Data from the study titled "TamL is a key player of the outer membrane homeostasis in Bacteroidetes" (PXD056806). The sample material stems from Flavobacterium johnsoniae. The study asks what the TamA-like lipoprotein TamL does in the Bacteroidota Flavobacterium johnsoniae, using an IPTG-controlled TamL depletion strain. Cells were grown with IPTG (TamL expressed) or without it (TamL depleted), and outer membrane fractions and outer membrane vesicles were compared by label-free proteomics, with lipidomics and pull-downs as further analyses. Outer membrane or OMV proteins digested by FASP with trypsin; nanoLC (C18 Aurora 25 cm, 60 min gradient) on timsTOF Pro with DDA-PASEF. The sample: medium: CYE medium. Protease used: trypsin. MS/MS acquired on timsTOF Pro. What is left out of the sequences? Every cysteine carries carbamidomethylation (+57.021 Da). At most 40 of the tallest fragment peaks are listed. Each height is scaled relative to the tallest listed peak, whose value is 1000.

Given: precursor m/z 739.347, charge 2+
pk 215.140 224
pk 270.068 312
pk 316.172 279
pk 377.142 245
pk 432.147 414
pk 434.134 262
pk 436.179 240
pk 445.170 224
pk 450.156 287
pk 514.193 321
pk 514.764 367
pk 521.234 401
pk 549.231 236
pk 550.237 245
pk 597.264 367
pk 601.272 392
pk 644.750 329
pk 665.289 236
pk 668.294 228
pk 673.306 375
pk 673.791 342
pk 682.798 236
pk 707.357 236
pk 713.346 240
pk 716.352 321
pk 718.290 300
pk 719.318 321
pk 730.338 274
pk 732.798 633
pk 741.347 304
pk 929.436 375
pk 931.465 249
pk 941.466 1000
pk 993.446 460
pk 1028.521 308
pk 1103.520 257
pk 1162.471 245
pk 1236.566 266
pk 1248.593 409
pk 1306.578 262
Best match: NDGYVSQYVNYR
Chance of being right: 0.90
Formula: C65H92N18O22
Theoretical neutral mass: 1476.6634 Da
Explained intensity: 31%
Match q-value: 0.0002
Precursor neutral mass: 1476.679 Da
Labelled peaks: 432.15 = b(4)-H2O, 1248.59 = y(10), 521.23 = a(5), 673.31 = y(11)-H2O^2+, 929.44 = y(7), 514.76 = y(8)^2+, 673.79 = y(11)-NH3^2+, 270.07 = b(3)-NH3, 1028.52 = y(8), 450.16 = b(4), 730.34 = p-H2O^2+, 549.23 = b(5)